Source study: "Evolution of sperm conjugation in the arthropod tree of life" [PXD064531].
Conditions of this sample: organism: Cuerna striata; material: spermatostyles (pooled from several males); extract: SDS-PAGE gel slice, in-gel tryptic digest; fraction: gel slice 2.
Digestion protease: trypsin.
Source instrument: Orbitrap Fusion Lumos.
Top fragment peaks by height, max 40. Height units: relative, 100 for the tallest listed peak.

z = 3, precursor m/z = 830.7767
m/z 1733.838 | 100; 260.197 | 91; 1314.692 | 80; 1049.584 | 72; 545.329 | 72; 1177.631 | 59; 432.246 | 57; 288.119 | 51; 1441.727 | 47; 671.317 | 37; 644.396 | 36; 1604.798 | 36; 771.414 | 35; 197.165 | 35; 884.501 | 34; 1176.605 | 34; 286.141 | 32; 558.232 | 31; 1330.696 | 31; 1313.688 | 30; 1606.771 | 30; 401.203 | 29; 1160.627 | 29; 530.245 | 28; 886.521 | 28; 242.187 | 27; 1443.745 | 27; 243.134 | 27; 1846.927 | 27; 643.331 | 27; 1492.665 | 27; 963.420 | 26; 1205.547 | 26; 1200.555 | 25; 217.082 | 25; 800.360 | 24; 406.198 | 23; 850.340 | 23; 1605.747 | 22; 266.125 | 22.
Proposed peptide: KLSEALELYEHQYEIVLGDLK [99%]
Formula: C114H180N26O36
Calculated monoisotopic mass: 2489.3054 Da
Mass error: +1.2 ppm
Matched intensity: 76%
Cleavages seen: 13 of 20
Measured neutral mass: 2489.308 Da
Residues whose order the peaks leave open: K1-L2, S3-E7, G18-D19, L20-K21
Assigned peaks: 217.082 internal SE, 242.187 b2, 243.134 internal LE, 260.197 y2, 266.125 internal HQ, 286.141 internal LGD, 288.119 internal SEA, 401.203 internal LSEA, 406.198 internal ELY, 432.246 y4, 545.329 y5, 558.232 internal YEHQ, 644.396 y6, 771.414 b7, 884.501 b8, 886.521 y8, 1049.584 y9, 1160.627 y10-NH3, 1176.605 b10, 1177.631 y10, 1313.688 b11, 1314.692 y11, 1441.727 b12, 1443.745 y12, 1604.798 b13, 1733.838 b14, 1846.927 b15